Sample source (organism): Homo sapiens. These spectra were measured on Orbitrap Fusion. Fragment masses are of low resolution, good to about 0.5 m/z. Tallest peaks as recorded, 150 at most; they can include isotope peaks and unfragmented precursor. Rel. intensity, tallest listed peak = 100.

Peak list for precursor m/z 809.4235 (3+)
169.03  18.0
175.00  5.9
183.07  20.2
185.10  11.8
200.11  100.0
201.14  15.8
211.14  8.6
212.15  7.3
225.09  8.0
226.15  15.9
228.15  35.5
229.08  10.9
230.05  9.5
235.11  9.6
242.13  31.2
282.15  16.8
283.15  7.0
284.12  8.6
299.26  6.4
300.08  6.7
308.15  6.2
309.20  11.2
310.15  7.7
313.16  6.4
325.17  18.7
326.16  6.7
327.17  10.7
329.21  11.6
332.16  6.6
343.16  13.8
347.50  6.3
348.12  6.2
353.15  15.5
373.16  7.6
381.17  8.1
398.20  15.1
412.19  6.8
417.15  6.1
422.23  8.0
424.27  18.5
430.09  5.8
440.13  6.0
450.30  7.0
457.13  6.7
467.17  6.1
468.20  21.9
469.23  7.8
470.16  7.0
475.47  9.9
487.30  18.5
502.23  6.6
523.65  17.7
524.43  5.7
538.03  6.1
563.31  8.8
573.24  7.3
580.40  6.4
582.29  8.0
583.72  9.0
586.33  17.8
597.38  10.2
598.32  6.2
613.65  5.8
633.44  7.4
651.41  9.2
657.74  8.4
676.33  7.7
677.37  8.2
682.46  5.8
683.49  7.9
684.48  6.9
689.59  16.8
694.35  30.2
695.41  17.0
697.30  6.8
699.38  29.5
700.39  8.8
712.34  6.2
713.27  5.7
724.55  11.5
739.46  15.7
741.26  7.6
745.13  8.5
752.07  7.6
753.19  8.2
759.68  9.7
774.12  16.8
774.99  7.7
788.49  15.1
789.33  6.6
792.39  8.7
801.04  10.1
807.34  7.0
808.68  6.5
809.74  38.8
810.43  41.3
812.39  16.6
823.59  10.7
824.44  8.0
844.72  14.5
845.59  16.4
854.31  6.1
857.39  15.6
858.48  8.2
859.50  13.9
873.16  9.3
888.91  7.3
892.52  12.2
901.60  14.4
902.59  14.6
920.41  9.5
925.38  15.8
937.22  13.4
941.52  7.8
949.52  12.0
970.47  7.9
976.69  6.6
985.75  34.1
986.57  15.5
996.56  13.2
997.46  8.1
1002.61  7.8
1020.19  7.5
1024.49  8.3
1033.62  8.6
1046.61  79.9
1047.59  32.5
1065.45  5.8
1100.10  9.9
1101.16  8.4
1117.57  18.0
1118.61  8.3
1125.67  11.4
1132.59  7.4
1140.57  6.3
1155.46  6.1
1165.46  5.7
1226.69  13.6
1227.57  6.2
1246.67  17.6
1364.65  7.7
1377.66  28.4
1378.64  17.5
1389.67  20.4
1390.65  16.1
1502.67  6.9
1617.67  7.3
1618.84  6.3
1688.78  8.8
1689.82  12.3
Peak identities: 226.15 y2 +AK[Label:13C(6)15N(2)], 424.27 y4 +VV, 788.49 y7 +HQV, 859.50 y8 +A, 996.56 y9 +H, 1125.67 y10 +E, 1226.69 y11 +T, 1389.67 y12 +Y, 1502.67 y13 +I, 752.07 y13++, 1688.78 y15 +AD, 901.60 y16++ +L, 937.22 y17++ +A, 985.75 y18++ +P, 1100.10 y20++ +DN, 228.15 b2 +NI, 343.16 b3 +D, 457.13 b4 +N, 633.44 y6-H2O, 211.14 b2-NH3, 440.13 b4-NH3, 792.39 b8-NH3, 200.11 a2, 325.17 y3 or b3-H2O, 651.41 y6 or b12++, 789.33 y7 13C, 997.46 y9 13C, 1227.57 y11 13C, 1390.65 y12 13C
Suggested sequence: NIDNPALADIYTEHAHQVVVAK[Label:13C(6)15N(2)]
Match probability: 99%
Modified residues: a heavy SILAC label on K22
Elemental formula: C101[13C]6H168N28[15N]2O34
Explained intensity: 25%
Bonds covered: 15 of 21
Protein: WD repeat-containing protein 1 (WDR1, O75083)
Organism: Homo sapiens
Measured neutral mass: 2425.249 Da